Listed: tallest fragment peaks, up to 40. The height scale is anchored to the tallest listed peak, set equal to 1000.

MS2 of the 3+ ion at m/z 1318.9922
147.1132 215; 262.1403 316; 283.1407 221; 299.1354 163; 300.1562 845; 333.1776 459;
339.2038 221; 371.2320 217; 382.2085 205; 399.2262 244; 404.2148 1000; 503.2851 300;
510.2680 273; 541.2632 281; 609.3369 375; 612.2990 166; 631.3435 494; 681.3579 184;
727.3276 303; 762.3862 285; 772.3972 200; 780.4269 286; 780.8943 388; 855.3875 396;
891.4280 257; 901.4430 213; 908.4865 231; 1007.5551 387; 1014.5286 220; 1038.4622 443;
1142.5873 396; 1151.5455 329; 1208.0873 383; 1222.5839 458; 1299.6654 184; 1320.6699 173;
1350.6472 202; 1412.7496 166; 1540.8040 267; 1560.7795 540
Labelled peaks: 147.1132 [y1]; 262.1403 [y2]; 333.1776 [y3]; 404.2148 [y4]; 503.2851 [y5]; 631.3435 [y7]; 762.3862 [y8]; 891.4280 [y9]; 1038.4622 [y10]; 1151.5455 [y11]; 1222.5839 [y12]; 1350.6472 [y13]; 1560.7795 [y15]; 780.8943 [y15^2]; 1208.0873 [y23^2]; 300.1562 [b3]; 399.2262 [b4]; 681.3579 [b7]; 780.4269 [b8]; 908.4865 [b9]; 1007.5551 [b10]; 1299.6654 [b12]; 1412.7496 [b13]; 1540.8040 [b14]; 371.2320 [a4]; 283.1407 [PGQ internal]; 299.1354 [PSN internal]; 339.2038 [LQP internal]; 382.2085 [VPGQ internal]; 510.2680 [PGQVQ internal]; 541.2632 [PSNLE internal]; 609.3369 [PGQVQV internal]; 612.2990 [PSNLEA internal]
Top candidate: AIDVPGQVQVYELQPSNLEADQPLQAIM[Oxidation]EMGAVAADK (99%)
Modifications: oxidation on M28
Theoretical neutral mass: 3953.9391 Da
Bonds covered: 22 of 36
Source protein: BAG family molecular chaperone regulator 3 (BAG3, O95817)
Protein positions: 498-534
Species: Homo sapiens
Neutral mass: 3953.955 Da

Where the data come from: Source species: Homo sapiens. Experimental condition: strain: HEK293; material: cells; genotype: BAG3-FLAG + CaMKIIδ(D-S)-Myc overexpression; extract: anti-FLAG immunoprecipitate, BAG3 gel band, trypsin digest. The protease used was trypsin. For these measurements the instrument was Q Exactive and fragmentation was done by HCD.